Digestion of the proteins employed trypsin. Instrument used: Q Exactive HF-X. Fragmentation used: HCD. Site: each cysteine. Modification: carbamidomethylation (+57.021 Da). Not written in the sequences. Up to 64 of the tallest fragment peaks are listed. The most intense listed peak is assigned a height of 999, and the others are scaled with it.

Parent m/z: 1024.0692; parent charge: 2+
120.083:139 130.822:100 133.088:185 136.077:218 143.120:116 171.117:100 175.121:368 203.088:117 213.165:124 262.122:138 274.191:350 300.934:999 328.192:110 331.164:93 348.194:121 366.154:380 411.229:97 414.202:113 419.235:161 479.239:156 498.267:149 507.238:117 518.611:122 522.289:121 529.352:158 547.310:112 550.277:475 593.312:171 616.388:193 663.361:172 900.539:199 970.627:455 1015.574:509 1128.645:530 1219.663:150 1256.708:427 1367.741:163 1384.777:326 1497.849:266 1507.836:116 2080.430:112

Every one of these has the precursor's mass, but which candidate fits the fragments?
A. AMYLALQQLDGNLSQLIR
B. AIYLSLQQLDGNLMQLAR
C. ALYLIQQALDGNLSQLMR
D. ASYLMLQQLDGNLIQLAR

Chosen: A (AMYLALQQLDGNLSQLIR). Looking at matched b and y ions, we get 13 for A, 2 for B, 3 for C and 1 for D.

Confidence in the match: 0.99
Fragment annotation: y1 (175.121), y4 (529.352), y5 (616.388), y8 (900.539), y9 (1015.574), y10 (1128.645), y11 (1256.708), y12 (1384.777), y13 (1497.849), b2 (203.088), b3 (366.154), b4 (479.239), b5 (550.277), b6 (663.361), y12-NH3 (1367.741), int YLA (348.194), int QLDG (414.202), Imm-Y (136.077)